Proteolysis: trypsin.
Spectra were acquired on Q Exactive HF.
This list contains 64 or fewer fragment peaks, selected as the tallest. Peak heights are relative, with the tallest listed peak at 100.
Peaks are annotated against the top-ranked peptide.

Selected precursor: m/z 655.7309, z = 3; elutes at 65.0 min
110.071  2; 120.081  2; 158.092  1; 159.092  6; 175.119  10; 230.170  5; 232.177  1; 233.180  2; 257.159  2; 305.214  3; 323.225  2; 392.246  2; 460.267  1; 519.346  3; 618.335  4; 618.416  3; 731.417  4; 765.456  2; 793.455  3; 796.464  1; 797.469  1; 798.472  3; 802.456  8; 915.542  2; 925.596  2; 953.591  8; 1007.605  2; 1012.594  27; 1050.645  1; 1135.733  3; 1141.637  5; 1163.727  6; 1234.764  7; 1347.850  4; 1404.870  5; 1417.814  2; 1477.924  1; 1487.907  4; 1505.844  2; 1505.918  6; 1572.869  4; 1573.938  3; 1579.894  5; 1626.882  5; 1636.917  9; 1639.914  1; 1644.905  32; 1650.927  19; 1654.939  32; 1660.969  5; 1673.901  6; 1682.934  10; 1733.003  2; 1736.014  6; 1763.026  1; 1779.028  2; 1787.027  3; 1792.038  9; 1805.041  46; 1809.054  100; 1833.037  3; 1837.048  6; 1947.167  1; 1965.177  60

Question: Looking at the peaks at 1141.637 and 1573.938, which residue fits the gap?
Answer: Observed 432.301, residue mass 432.302, matched to lysine (K) with a TMTpro tag.

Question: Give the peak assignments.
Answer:
y1 +R	175.119
y3 +WV	460.267
y5 +GT	618.335
y6 +L	731.417
y7 +A	802.456
y8 +I	915.542
y9 +P	1012.594
y10 +E	1141.637
y11 +K[TMTpro]	1573.938
b1 +[TMTpro]-S	392.246
b3 +K[TMTpro]E	953.591
b4 +P	1050.645
b5 +I	1163.727
b6 +A	1234.764
b7 +L	1347.850
b8 +G	1404.870
b9 +T	1505.918
y1-NH3	158.092
y2-NH3	257.159
b9-H2O	1487.907
a3	925.596
a5	1135.733
a9	1477.924
parent	1965.177
W immonium	159.092
intact tag	305.214

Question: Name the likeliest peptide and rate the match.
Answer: [TMTpro]-SK[TMTpro]EPIALGTWVR, 99%

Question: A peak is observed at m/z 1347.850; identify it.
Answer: The annotation at m/z 1347.850 is b7, which stands for the first 7 residues (SKEPIAL), charge 1+.